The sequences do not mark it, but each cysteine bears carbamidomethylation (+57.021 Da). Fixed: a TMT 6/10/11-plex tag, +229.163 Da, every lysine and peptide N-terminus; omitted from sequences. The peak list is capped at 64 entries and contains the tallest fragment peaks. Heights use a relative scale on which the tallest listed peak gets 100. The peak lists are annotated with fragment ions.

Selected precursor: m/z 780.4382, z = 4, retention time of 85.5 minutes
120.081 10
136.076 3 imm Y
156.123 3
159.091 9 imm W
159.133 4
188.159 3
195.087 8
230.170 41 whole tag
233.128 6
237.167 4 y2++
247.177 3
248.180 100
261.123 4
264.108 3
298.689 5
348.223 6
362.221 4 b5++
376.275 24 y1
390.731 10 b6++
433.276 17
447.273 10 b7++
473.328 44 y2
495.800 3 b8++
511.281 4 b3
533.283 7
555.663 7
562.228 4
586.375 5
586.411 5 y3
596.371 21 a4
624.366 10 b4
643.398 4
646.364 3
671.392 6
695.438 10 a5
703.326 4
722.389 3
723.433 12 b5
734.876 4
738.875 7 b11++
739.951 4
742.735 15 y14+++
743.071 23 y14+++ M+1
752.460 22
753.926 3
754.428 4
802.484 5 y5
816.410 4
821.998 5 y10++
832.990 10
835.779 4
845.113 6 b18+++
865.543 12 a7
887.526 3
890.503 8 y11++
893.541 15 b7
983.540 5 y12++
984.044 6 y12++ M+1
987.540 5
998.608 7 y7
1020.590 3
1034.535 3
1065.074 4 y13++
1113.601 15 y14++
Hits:
* HGSLVGIPYWDWTKPVSELPK + a sodium ion in place of a proton (+21.982 Da) (site open) [fairly high, 90%]

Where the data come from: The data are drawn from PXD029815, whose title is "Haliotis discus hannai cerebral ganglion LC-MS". Organism: Haliotis discus hannai. The study asks why abalone movement behaviour differs between day and night. Cerebral ganglia of Haliotis discus hannai were collected at midnight (group D) and noon (group L) and compared by TMT quantitative proteomics; the labelled peptide mix was fractionated into 10 fractions, each run once. For digestion, trypsin was used. Fragment spectra were generated by HCD and measured on LTQ FT.